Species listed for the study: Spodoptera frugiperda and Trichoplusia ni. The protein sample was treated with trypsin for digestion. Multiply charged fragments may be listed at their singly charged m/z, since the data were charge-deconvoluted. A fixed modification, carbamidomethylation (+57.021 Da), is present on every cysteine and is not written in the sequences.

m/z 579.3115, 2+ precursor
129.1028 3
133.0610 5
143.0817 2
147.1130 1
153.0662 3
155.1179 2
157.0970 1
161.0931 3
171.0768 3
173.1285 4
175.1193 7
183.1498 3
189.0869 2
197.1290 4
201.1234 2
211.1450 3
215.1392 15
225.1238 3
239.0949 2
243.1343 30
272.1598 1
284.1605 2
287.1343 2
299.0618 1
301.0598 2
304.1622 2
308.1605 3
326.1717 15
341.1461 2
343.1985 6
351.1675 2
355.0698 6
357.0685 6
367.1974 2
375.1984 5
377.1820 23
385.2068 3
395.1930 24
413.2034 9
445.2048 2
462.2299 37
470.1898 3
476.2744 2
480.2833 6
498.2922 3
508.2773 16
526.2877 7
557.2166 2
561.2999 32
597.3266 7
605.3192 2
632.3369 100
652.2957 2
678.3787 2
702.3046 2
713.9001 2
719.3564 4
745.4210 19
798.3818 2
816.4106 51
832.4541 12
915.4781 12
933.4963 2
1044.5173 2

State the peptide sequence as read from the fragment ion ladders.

The precursor ion at m/z 579.3115 carries charge 2+, so its neutral mass is 1156.608 Da.

y series (read from the C-terminus; start 19.018, water plus a proton):
y1 175.1193: +156.1015 = R
y2 304.1622: +129.0429 = E
y3 375.1984: +71.0362 = A
y4 462.2299: +87.0315 = S
y5 561.2999: +99.0700 = V
y6 632.3369: +71.0370 = A
y7 745.4210: +113.0841 = L/I
y8 832.4541: +87.0331 = S
y9 933.4963: +101.0422 = T
Interval from the last y ion to the full peptide (MH+): 224.12 = a stretch of undetermined residues

The b ladder begins at 1.007 (a proton) and is read from the N-terminus:
b(n) 225.1238: +224.1165 = a stretch of undetermined residues
b(n) 326.1717: +101.0479 = T
b(n) 413.2034: +87.0317 = S
b(n) 526.2877: +113.0843 = L/I
b(n) 597.3266: +71.0389 = A

That gives <224.1165>TSLAVSAER; these steps do not settle the rest. L is written for L/I.

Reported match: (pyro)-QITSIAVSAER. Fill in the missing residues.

224.1165 = (pyro)-QI (calculated 224.116)
Total: 1156.609 Da calculated, 1156.608 Da from the precursor.

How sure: 0.99
Ions assigned:
mz,ion
175.12,y1
304.16,y2
375.20,y3
462.23,y4
561.30,y5
632.34,y6
745.42,y7
832.45,y8
933.50,y9
225.12,b2
326.17,b3
413.20,b4
526.29,b5
597.33,b6
287.13,y2-NH3
445.20,y4-NH3
308.16,b3-H2O
395.19,b4-H2O
508.28,b5-H2O
678.38,b7-H2O
197.13,a2
385.21,a4
498.29,a5
161.09,int(TS-CO)
171.08,int(TS-H2O)
173.13,int(SI-CO)
189.09,int(TS)
201.12,int(SI)
215.14,int(IT)
272.16,int(SIA)